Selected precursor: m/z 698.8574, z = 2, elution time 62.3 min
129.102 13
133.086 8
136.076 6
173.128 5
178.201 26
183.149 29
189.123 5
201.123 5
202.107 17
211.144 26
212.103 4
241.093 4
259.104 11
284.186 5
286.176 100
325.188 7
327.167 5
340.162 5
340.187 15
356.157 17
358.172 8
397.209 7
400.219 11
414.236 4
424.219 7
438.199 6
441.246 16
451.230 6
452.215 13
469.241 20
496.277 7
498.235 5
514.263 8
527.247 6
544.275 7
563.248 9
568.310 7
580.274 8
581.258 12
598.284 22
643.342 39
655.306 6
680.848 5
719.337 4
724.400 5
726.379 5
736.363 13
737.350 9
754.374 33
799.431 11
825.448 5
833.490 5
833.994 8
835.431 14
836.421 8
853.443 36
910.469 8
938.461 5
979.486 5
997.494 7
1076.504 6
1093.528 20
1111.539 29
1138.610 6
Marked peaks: y2 189.123 | y3 286.176 | y4 400.219 | y6 544.275 | y7 643.342 | y9 799.431 | y12 1138.610 | b3 259.104 | b4 356.157 | b5 469.241 | b6 598.284 | b7 655.306 | b8 754.374 | b9 853.443 | b10 910.469 | b11 997.494 | b12 1111.539 | y6-NH3 527.247 | y8-H2O 724.400 | b3-H2O 241.093 | b5-H2O 451.230 | b5-NH3 452.215 | b6-H2O 580.274 | b6-NH3 581.258 | b8-H2O 736.363 | b8-NH3 737.350 | b9-H2O 835.431 | b9-NH3 836.421 | b11-H2O 979.486 | b12-H2O 1093.528 | a5 441.246 | a8 726.379 | a9 825.448 | PL-CO internal 183.149 | PL internal 211.144 | NP internal 212.103 | NPL internal 325.188 | PLE internal 340.187 | VGSN internal 358.172 | PLEG internal 397.209 | PLEGV internal 496.277
ID: GSNPLEGVVGSNPLG
Probability correct: 0.99
Elemental formula: C59H97N17O22 | Calculated monoisotopic mass: 1395.6994 Da | Error: +0.6 ppm | Explained intensity: 78% | Backbone bonds with an ion: 11 of 14 | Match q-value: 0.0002 | Source protein: Uncharacterized protein (LOC112291085, A9RXR2) | Position in protein: 110-124 | Organism: Physcomitrium patens | Order not shown by the fragments: G1-N3, L14-G15

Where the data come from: Sample origin: Physcomitrium patens. Conditions of this sample: material: gametophore; extract: endogenous peptides. Data were acquired on peptides that had not been treated with a protease. Mass spectrometer Q Exactive HF, fragmentation HCD.